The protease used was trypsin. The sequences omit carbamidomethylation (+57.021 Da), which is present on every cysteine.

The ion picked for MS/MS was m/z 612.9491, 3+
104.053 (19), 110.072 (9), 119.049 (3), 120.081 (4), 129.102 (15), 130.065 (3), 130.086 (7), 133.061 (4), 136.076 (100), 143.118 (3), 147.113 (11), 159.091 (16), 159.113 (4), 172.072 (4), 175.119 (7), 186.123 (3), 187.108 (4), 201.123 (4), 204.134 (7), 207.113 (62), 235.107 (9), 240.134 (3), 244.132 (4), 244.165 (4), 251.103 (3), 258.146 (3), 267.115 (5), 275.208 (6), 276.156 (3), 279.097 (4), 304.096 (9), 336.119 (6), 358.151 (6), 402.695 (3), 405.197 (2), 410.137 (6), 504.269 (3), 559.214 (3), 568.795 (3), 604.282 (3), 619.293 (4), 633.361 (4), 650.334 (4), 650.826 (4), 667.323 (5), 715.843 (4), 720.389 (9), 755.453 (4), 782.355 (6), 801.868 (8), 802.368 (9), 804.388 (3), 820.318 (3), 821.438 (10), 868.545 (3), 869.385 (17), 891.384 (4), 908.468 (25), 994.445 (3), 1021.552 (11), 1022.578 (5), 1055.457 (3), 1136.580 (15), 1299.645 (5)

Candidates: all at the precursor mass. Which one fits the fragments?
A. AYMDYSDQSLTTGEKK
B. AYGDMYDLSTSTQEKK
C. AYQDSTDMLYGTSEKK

Candidate B: AYGDMYDLSTSTQEKK.

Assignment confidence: high, 99%
Explained peaks: {"imm Y": 136.076, "a2": 207.113, "y8": 908.468, "imm M": 104.053, "y10": 1136.580, "y1-H2O": 129.102, "y9": 1021.552, "y1": 147.113, "y7": 821.438, "b2": 235.107, "y14++ M+1": 802.368, "internal GDM": 304.096, "y6": 720.389, "y14++": 801.868, "y1-NH3": 130.086, "internal YGD": 336.119, "internal DMY": 410.137, "y2": 275.208, "y11": 1299.645, "internal YD": 279.097, "y5": 633.361, "y11++": 650.334, "y12++": 715.843, "internal LS": 201.123, "y10++": 568.795, "y4-NH3++": 258.146, "internal YD-CO": 251.103}
Probable co-eluting peptide: NGWSYDVEEK/2 at m/z 613.77, with b2 172.072, y2 276.156, b3 358.151, y3 405.197, y4 504.269, y5 619.293, y6 782.355, y7 869.385